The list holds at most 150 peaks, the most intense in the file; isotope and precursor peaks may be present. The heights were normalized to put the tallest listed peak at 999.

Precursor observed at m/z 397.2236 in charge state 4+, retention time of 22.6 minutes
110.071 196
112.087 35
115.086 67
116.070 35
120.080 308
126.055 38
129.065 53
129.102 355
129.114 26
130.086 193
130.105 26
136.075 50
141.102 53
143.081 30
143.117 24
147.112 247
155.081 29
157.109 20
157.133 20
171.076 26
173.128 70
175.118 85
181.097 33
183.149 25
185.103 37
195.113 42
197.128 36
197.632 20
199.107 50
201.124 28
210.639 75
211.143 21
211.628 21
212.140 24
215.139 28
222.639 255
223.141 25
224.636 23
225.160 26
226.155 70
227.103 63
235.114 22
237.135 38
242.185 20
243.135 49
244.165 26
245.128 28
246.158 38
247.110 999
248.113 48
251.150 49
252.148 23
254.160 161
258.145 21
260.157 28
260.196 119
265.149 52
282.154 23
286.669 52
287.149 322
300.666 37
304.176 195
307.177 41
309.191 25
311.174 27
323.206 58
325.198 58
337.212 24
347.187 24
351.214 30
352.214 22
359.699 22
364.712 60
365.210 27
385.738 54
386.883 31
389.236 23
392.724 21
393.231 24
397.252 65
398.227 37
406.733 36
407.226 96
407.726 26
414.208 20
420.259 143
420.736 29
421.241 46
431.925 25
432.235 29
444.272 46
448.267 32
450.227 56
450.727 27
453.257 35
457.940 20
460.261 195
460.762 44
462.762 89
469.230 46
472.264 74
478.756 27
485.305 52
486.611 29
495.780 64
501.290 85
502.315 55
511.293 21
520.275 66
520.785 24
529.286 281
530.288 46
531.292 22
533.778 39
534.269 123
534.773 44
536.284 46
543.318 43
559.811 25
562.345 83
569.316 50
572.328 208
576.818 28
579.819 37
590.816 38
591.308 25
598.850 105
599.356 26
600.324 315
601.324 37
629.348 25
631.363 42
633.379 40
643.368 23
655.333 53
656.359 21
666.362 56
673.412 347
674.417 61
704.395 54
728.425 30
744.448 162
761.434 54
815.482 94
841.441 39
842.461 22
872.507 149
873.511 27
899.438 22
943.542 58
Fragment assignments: 147.11 -> y1, 260.20 -> y2, 389.24 -> y3, 631.36 -> y5, 364.71 -> y6²⁺, 511.29 -> y8²⁺, 579.82 -> y9²⁺, 386.88 -> y9³⁺, 629.35 -> y10²⁺, 486.61 -> y12³⁺, 365.21 -> y12⁴⁺, 129.10 -> y1-H2O, 130.09 -> y1-NH3, 242.19 -> y2-H2O, 307.18 -> y5-H2O²⁺, 311.17 -> b3-H2O, 841.44 -> b7-NH3, 420.74 -> b7-H2O²⁺, 533.78 -> b9-H2O²⁺, 534.27 -> b9-NH3²⁺, 590.82 -> b10-NH3²⁺, 655.33 -> b11-NH3²⁺, 392.72 -> precursor-H2O⁴⁺, 110.07 -> Imm-H, 112.09 -> Imm-R-NH3, 129.11 -> Imm-R, 130.11 -> y1-H2O M+1, 534.77 -> b9-NH3²⁺ M+1
ID: QSLVHRHPELEIK
P(correct): 99%
Lower-ranked matches: -
PTMs: none; Theoretical neutral mass: 1584.8736 Da; Error: -5.2 ppm; Share of listed intensity explained: 19%; Cleavages seen: 9 of 12; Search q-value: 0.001; Taxon: Homo sapiens; Observed mass: 1584.865 Da

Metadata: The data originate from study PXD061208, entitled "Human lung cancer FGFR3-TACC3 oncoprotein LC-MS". The material is from Homo sapiens. Sample conditions: strain: A549; material: cell lysate immunoprecipitate; genotype: FGFR3 overexpression; extract: anti-FLAG immunoprecipitation. The digest was prepared with trypsin. Instrument and fragmentation method: Orbitrap Exploris 480, HCD.